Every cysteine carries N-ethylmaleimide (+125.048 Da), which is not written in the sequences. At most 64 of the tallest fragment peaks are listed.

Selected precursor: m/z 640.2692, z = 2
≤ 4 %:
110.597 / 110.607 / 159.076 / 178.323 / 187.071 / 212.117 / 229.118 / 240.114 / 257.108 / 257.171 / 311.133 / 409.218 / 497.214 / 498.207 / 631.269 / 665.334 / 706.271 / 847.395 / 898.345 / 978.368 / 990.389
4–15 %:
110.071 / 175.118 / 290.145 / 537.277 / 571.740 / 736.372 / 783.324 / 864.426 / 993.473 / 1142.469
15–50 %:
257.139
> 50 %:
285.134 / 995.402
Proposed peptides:
#1 HFPDYQSDDR [99%]
Elemental formula: C55H74N16O20
Theoretical neutral mass: 1278.5265 Da
Mass error: -2.1 ppm
Bond coverage: 6 of 9
Species: Rhodotorula toruloides
Neutral mass: 1278.524 Da
Stretches of unproven order: Y5-D8
Interpreted peaks: 110.07 is immonium H, 175.12 is y(1)+, 257.14 is a(2)+, 285.13 is b(2)+, 290.15 is y(2)+, 497.21 is b(4)+, 498.21 is y(8)++, 571.74 is y(9)++, 631.27 is precursor-H2O++, 783.32 is y(6)+, 898.35 is y(7)+, 978.37 is y(8)-NH3+, 990.39 is b(8)+, 995.40 is y(8)+, 1142.47 is y(9)+

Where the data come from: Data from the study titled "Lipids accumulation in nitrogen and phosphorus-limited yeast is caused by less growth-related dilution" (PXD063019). Organisms in this study: Yarrowia lipolytica and Rhodotorula toruloides. Sample conditions: strain: IFO0880; material: cells; method: label-free data-dependent acquisition, Orbitrap Fusion Lumos. Peptides were generated by digestion with trypsin. The method of fragmentation was HCD.